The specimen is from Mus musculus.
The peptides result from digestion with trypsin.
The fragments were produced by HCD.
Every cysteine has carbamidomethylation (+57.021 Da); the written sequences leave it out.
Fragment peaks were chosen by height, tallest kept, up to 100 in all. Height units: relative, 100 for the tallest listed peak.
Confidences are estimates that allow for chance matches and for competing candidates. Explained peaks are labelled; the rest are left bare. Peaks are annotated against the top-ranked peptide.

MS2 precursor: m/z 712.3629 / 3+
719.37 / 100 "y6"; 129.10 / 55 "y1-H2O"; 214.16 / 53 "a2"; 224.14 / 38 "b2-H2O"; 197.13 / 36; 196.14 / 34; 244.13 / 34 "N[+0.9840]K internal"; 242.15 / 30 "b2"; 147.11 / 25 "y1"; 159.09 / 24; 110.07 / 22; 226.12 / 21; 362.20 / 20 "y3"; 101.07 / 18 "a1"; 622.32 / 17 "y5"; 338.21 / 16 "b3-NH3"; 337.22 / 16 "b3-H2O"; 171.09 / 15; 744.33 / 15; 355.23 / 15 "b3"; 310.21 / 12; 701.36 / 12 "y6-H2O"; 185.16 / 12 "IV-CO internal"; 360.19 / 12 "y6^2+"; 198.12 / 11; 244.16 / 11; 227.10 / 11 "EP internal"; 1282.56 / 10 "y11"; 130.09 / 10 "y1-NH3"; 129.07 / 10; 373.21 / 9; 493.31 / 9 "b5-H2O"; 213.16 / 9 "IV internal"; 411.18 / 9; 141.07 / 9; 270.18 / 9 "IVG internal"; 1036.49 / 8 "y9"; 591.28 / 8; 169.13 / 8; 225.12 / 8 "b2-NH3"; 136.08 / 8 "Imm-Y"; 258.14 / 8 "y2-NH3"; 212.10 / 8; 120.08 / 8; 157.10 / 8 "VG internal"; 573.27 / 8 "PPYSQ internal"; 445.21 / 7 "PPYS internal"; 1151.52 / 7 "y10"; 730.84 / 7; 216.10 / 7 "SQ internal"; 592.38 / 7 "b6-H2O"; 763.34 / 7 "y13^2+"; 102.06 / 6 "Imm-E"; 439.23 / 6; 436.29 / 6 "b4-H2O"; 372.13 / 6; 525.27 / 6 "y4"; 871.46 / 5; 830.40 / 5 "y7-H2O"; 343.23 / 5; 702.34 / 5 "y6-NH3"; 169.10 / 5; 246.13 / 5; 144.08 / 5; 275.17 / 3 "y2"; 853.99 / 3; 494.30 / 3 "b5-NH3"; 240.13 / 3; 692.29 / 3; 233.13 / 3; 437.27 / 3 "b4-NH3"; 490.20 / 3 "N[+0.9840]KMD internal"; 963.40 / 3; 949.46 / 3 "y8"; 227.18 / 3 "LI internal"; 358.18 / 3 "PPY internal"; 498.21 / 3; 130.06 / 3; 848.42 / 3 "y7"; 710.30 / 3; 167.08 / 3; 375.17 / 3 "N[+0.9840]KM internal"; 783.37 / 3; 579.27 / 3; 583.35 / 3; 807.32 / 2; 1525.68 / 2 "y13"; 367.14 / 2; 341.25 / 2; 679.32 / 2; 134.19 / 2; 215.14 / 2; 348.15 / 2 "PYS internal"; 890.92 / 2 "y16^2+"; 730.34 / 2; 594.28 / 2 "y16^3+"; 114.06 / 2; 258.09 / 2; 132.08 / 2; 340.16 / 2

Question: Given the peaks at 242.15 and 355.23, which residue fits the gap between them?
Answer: Observed 113.08, residue mass 113.08, matched to leucine or isoleucine (L/I).

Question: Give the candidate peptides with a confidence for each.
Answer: QLIVGVN[+0.9840]KMDSTEPPYSQK
Match probability: 98%
Could also be: none in contention